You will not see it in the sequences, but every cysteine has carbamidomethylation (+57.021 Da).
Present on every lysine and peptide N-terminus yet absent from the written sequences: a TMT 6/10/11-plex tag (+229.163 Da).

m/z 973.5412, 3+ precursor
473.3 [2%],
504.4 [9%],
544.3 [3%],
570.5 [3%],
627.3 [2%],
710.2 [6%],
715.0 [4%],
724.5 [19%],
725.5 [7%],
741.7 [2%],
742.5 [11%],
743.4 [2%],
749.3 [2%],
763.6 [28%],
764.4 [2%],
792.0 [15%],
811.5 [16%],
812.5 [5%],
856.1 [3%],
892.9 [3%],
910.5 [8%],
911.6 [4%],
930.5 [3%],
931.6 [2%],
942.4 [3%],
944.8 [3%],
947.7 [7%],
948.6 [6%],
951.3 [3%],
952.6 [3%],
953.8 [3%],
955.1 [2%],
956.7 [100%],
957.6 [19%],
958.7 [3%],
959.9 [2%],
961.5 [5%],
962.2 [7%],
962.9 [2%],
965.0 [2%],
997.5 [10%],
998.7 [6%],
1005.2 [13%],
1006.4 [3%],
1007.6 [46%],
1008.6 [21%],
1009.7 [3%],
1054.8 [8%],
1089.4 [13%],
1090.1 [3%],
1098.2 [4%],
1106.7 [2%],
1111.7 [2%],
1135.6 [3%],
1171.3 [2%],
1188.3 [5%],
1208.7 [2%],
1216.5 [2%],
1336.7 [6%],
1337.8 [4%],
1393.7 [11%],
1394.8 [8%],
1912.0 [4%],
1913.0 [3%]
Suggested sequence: NLSPTPASPNQGPPPQVPVSPGPPK (0.99)
Elemental formula: C126[13C]8H214N32[15N]2O38; Theoretical neutral mass: 2917.6067 Da; Bonds covered: 14 of 24; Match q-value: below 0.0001; Organism: Homo sapiens; Observed mass: 2917.602 Da; Residues whose order the peaks leave open: N1-S3, P4-T5, P6-S8, P9-N10, P14-Q16, P18-V19, P24-K25
Annotation: y2+ 473.3, y3+ 570.5, y4+ 627.3, y5+ 724.5, y6+ 811.5, y8+ 1007.6, y8++ 504.4, y9+ 1106.7, y12++ 715.0, y13++ 763.6, y14++ 792.0, y15++ 856.1, y17++ 961.5, y22++ 1188.3, b3+ 544.3, b5+ 742.5, b8+ 997.5, b10+ 1208.7, b11+ 1336.7, b12+ 1393.7, b17+ 1912.0, b17++ 956.7, b19++ 1054.8, b20++ 1098.2, y17-H2O++ 952.6, b17-H2O++ 947.7, y18++ or b18++ 1005.2, y20++ or b20-H2O++ 1089.4, y5+ isotope 725.5, b5+ isotope 743.4, y6+ isotope 812.5, b8+ isotope 998.7, y8+ isotope 1008.6, b11+ isotope 1337.8, b12+ isotope 1394.8, b17+ isotope 1913.0

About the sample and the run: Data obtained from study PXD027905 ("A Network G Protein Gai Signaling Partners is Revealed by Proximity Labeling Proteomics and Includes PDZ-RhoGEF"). Species of origin: Homo sapiens. Digested with trypsin. Data were collected with CID fragmentation on Orbitrap Fusion. MS2 resolution: low (0.5 m/z tolerance).